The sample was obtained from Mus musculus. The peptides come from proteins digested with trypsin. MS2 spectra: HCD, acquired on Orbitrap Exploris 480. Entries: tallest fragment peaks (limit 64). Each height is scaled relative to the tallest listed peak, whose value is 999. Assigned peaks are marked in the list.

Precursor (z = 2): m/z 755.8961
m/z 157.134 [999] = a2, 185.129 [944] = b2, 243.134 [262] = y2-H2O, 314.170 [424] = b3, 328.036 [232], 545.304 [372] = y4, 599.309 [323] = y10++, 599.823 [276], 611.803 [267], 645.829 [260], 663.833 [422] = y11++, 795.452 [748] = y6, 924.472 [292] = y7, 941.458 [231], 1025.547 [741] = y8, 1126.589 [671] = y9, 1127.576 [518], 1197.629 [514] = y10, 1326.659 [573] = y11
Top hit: ALEATTEHIRQEL
Confidence in the match: 0.99
Not ruled out: none found
Modifications: none | Chemical formula: C64H107N19O23 | Monoisotopic mass: 1509.7787 Da | Explained intensity: 80% | Bonds covered: 7 of 12 | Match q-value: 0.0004 | From protein: Talin-1 (Tln1, P26039) | Residues: 2145-2157 | Observed mass: 1509.778 Da | Peptide ends: one end was not made by the enzyme | Residues whose order the peaks leave open: A1-L2, H8-I9, R10-L13